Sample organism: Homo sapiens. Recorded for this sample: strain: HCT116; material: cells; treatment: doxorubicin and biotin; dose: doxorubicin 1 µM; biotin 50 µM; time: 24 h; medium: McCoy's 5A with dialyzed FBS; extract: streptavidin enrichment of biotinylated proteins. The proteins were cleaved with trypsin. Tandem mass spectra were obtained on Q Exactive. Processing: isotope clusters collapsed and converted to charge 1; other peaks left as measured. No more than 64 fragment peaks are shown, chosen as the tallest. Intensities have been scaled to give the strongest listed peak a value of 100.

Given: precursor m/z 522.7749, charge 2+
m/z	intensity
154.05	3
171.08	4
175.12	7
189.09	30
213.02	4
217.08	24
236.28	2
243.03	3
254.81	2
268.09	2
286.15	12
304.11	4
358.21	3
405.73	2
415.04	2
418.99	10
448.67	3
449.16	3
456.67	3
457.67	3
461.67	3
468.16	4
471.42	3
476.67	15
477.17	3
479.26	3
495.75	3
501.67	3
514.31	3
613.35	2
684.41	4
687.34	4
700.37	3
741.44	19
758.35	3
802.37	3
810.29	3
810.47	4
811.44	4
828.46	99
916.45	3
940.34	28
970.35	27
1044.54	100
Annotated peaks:
358.21 y3
514.31 y4
684.41 y6
741.44 y7
828.46 y8
479.26 y9 2+
217.08 b2
304.11 b3
687.34 b7
810.47 y8-H2O
811.44 y8-NH3
405.73 y8-H2O 2+
189.09 a2
1044.54 p
Peptide candidates:
1) SESGGLRPNK 0.99
Formula: C42H73N15O16 | Monoisotopic mass: 1043.5360 Da | Bonds covered: 6 of 9 | Organism: Homo sapiens | Observed mass: 1043.535 Da | Cleavage: one end was not made by the enzyme | Order taken from the database: G5-L6, P8-K10